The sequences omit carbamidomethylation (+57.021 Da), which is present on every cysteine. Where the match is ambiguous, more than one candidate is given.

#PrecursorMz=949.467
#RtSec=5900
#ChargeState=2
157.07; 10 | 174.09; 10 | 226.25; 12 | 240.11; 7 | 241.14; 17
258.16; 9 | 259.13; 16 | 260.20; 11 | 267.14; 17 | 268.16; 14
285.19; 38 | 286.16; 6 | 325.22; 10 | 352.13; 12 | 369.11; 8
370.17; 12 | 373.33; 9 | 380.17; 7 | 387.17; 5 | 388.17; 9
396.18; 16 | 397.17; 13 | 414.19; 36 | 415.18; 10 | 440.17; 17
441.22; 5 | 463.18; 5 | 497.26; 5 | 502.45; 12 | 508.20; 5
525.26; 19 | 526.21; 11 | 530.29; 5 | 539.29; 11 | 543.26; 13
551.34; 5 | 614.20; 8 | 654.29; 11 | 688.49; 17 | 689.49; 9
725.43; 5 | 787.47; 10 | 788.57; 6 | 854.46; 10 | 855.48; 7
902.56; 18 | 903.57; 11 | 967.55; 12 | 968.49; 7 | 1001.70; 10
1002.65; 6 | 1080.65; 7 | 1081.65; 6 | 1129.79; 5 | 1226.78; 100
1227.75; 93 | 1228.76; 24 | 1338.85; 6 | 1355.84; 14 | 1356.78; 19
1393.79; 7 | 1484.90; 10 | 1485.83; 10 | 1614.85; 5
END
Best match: (fo)-QQEEEPQVDVWELLK
Match confidence: 75%
Observed mass: 1896.919 Da
Assignments: b_1 at 157.07, b_2-H2O at 267.14, b_2 at 285.19, y_3 at 373.33, b_3-H2O at 396.18, b_3 at 414.19, b_3 isotope at 415.18, y_4 at 502.45, b_4-H2O at 525.26, b_4 at 543.26, y_10++ at 614.20, b_5-H2O at 654.29, y_5 at 688.49, y_5 isotope at 689.49, y_6 at 787.47, y_6 isotope at 788.57, y_7 at 902.56, y_7 isotope at 903.57, y_8 at 1001.70, y_8 isotope at 1002.65, y_9 at 1129.79, y_10 at 1226.78, y_10 isotope at 1227.75, y_11-NH3 at 1338.85, y_11 at 1355.84, y_12 at 1484.90, y_12 isotope at 1485.83

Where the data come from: Biological source: Homo sapiens. Sample conditions: material: skeletal muscle biopsy; clinical group: healthy (no neuromuscular disorder); extract: whole tissue protein lysate, tryptic digest. The digest was prepared with trypsin. Instrument: Orbitrap Fusion Lumos; fragmentation: HCD. The fragment scans are low resolution (about ±0.5 m/z).